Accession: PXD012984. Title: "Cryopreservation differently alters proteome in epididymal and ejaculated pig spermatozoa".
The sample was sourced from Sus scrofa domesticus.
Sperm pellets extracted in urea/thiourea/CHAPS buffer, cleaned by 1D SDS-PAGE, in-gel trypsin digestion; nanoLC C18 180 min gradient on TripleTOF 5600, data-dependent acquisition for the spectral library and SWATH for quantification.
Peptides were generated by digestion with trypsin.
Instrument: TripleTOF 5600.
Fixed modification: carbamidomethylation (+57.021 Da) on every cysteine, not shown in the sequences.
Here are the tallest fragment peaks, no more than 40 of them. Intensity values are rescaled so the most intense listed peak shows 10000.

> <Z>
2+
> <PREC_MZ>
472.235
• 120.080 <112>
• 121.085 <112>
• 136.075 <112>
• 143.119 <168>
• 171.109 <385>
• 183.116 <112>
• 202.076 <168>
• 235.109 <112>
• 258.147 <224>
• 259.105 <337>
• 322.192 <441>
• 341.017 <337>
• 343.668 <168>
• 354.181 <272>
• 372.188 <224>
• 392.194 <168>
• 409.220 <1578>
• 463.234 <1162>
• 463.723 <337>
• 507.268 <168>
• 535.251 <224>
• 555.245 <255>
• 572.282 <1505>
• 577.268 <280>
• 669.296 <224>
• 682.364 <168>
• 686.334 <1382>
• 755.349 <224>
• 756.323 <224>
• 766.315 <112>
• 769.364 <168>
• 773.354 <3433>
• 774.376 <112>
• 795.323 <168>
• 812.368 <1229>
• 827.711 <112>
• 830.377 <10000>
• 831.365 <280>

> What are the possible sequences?
IGSNYSFR (0.99)

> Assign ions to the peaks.
Imm-F 120.08, Imm-Y 136.08, a2 143.12, int SF 235.11, b3 258.15, int GSN 259.11, y2 322.19, y5²⁺ 343.67, b4-H2O 354.18, b4 372.19, y3-NH3 392.19, y3 409.22, precursor-H2O²⁺ 463.23, precursor-NH3²⁺ 463.72, b5 535.25, y4-NH3 555.25, y4 572.28, y5-NH3 669.30, y5 686.33, y6-H2O 755.35, y6-NH3 756.32, b7 769.36, y6 773.35, y7-H2O 812.37, y7 830.38

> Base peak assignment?
m/z 830.377 is identified as y7, representing the last 7 residues (GSNYSFR), charge 1+.

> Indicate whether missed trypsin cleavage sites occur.
Missed sites: 0.

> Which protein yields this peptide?
Sulfide:quinone oxidoreductase, mitochondrial (SQOR, F1SN58), residues 166 to 173; it is shared, with other genes numbering 12.